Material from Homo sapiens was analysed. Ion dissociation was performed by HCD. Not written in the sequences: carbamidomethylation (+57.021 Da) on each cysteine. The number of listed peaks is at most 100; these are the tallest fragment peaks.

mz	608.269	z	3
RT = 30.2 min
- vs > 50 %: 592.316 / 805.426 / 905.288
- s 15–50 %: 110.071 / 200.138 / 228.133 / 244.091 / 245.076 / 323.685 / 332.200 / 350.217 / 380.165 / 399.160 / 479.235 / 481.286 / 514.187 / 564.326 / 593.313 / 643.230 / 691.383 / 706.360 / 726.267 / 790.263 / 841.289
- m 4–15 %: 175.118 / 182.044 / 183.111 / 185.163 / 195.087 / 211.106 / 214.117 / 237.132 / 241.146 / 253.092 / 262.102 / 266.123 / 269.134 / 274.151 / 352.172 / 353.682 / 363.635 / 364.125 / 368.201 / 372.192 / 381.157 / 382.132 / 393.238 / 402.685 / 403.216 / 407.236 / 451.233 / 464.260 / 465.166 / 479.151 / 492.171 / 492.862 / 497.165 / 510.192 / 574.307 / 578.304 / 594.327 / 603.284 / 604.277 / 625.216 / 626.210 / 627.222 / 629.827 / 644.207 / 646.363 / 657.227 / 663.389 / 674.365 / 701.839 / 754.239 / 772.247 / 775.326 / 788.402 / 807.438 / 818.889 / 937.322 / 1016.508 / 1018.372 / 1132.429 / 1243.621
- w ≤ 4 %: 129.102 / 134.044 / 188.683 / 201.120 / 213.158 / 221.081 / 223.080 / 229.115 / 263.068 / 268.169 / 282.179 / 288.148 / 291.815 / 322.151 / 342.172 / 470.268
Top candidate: LVHGGQVNLDM(ox)EDHQD
Chance of being right: 99%
Lower-ranked matches: n/a
Monoisotopic mass: 1821.7952 Da
Backbone bonds with an ion: 14 of 15
Protein: UBX domain-containing protein 2B (UBXN2B, Q14CS0)
Protein positions: 187-202
Organism: Homo sapiens
Stretches of unproven order: L1-V2
Labelled peaks: 592.316 = b6, 805.426 = b8, 905.288 = y7, 691.383 = b7, 110.071 = imm H, 790.263 = y6, 399.160 = y3, 380.165 = int. HGGQ, 350.217 = b3, 514.187 = y4, 244.091 = y2-H2O, 841.289 = y7-CH4SO, 726.267 = y6-CH4SO, 643.230 = y5, 200.138 = int. QV-CO, 228.133 = int. QV, 564.326 = a6, 245.076 = y2-NH3, 625.216 = y5-H2O, 663.389 = a7, 195.087 = int. HG, 403.216 = b8++, 772.247 = y6-H2O, 262.102 = y2, 185.163 = a2, 1018.372 = y8, 464.260 = b5, 1016.508 = b10-NH3, 407.236 = b4, 674.365 = b7-NH3, 266.123 = int. HQ, 214.117 = int. VN, 253.092 = int. DH, 574.307 = b6-H2O, 382.132 = y3-NH3, 237.132 = int. VH, 788.402 = b8-NH3, 510.192 = int. EDHQ, 497.165 = y4-NH3, 201.120 = int. LD-CO, 229.115 = int. LD, 263.068 = int. DM(ox), 342.172 = int. QVN, 213.158 = b2, 288.148 = b6-NH3++, 134.044 = y1